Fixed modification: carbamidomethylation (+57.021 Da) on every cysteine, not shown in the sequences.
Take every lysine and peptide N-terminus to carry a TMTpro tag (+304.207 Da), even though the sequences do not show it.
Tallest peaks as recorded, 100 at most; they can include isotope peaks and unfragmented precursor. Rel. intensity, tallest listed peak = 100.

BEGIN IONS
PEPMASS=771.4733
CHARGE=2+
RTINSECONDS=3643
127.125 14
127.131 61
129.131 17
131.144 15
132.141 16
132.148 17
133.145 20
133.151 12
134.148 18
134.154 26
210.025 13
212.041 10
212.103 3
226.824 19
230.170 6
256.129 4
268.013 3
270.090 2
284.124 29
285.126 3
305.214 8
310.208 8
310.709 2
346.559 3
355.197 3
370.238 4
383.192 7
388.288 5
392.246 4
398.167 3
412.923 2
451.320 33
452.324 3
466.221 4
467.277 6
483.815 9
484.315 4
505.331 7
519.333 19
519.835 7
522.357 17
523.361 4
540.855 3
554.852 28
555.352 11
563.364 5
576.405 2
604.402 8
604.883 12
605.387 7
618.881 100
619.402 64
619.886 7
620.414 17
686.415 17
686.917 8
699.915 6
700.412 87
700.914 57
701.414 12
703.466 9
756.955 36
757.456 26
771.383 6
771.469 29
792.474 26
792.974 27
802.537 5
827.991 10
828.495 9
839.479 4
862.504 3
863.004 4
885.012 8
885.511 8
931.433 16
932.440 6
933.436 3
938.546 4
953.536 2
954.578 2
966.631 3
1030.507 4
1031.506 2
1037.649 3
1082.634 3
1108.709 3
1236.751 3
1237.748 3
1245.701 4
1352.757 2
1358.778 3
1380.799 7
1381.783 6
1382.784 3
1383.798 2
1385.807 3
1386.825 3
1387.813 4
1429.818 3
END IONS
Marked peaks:
127.125  reporter ion
127.131  reporter ion
129.131  reporter ion
131.144  reporter ion
132.141  reporter ion
132.148  reporter ion
133.145  reporter ion
133.151  reporter ion
134.148  reporter ion
134.154  reporter ion
305.214  whole tag
392.246  b1
451.320  y1
452.324  y1+i
505.331  b2
576.405  a3
604.402  b3
703.466  b4
771.469  precursor^2
802.537  b5
839.479  y5
938.546  y6
Call: SLVVVSSDK
Estimated probability: 0.90
Competing matches: none found
Elemental formula: C56[13C]14H122N12[15N]4O21 | Precursor mass error: -0.1 ppm | Intensity explained: 27% | Protein match: CDP-D-glucose-4,6-dehydratase (rfbG, Q6MMG6) | Residues the ladder does not order: S6-D8

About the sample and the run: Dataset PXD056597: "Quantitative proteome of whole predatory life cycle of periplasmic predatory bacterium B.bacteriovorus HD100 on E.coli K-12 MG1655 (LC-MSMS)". Origin (species): Bdellovibrio bacteriovorus HD100. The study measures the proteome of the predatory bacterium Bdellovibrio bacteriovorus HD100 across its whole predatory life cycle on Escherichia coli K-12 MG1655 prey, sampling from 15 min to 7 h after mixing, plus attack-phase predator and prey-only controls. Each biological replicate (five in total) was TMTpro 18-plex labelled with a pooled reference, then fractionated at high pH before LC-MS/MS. The peptides result from digestion with trypsin. Source instrument: Orbitrap Fusion Lumos.